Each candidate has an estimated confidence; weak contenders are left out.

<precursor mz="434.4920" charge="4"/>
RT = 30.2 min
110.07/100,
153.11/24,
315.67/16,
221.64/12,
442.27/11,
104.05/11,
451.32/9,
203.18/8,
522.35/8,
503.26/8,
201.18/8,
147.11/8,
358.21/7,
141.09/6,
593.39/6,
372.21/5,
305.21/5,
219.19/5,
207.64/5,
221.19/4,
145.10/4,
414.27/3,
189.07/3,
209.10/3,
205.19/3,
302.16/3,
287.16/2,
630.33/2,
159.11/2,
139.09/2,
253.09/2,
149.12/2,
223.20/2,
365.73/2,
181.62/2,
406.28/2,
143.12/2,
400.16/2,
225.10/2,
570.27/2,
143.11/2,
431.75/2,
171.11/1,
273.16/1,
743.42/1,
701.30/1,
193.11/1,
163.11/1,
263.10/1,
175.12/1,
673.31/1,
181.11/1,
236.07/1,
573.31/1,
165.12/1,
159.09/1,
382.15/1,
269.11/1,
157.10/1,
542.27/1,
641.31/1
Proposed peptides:
#1 (itraq8)-HMGLFDHAAK(itraq8)	very high, 99%
Modifications: an iTRAQ 8-plex tag on the N-terminus and an iTRAQ 8-plex tag on K10; Chemical formula: C64[13C]14H123N21[15N]2O19S; Matched intensity: 65%; Bonds covered: 8 of 9; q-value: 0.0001; Species: Capra hircus; Precursor neutral mass: 1733.939 Da; Order not shown by the fragments: F5-D6
Fragment ions:
* 104.05 = imm M
* 110.07 = imm H
* 143.12 = int. GL-CO
* 171.11 = int. GL
* 181.11 = int. HA-CO
* 189.07 = int. MG
* 209.10 = int. HA
* 221.64 = b1++
* 225.10 = int. DH-CO
* 253.09 = int. DH
* 263.10 = int. FD
* 287.16 = b2++
* 305.21 = intact tag
* 315.67 = b3++
* 365.73 = y4++
* 372.21 = b4++
* 400.16 = int. FDH
* 414.27 = a1
* 442.27 = b1
* 451.32 = y1
* 503.26 = b6++
* 522.35 = y2
* 573.31 = b2
* 593.39 = y3
* 630.33 = b3
* 743.42 = b4

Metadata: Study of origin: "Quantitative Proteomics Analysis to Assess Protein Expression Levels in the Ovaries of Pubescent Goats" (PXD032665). Sample origin: Capra hircus. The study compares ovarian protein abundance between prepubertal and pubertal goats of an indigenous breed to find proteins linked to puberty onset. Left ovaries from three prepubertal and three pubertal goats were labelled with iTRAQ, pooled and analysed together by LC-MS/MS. Conditions of this sample: strain: Anhui white goat; material: ovary; itraq mix: prepubertal and pubertal ovaries. Proteolytic enzyme: trypsin. The experiment used Q Exactive HF as its mass spectrometer.